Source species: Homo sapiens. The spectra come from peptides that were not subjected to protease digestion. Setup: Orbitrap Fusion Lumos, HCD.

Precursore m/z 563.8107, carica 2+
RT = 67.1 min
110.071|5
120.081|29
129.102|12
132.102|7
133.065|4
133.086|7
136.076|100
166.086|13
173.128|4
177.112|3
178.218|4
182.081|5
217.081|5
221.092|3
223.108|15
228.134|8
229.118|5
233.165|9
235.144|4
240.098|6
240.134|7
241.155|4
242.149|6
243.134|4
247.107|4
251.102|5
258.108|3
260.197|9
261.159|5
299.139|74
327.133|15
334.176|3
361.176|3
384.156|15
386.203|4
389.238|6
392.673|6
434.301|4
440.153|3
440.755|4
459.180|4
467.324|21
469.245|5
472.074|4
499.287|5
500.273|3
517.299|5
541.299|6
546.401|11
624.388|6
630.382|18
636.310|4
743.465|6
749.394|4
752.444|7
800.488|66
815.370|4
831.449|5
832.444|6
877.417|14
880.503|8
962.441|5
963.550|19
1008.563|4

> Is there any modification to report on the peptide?
No, none to report.

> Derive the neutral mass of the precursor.
1125.607 Da, where the mass equals 2 times (m/z − 1.00728).

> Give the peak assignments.
mz,ion
132.102,y1 +I
260.197,y2 +K
389.238,y3 +E
517.299,y4 +Q
630.382,y5 +L
743.465,y6 +I
800.488,y7 +G
963.550,y8 +Y
327.133,b2 +YY
384.156,b3 +G
499.287,y4-H2O
500.273,y4-NH3
299.139,a2
221.092,int(YG)
240.098,int(QE-H2O)
242.149,int(LQ)
258.108,int(QE)
334.176,int(YGI)
386.203,int(QEK)
136.076,imm. Y

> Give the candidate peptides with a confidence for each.
YYGILQEKI
Match confidence: 99%

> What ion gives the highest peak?
m/z 136.076 corresponds to imm. Y, i.e. the immonium ion of tyrosine.

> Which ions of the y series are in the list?
y1, y2, y3, y4, y5, y6, y7 and y8.

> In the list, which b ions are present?
b2 and b3.

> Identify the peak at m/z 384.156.
Assignment for m/z 384.156: b3, i.e. the first 3 residues (YYG), charge 1+.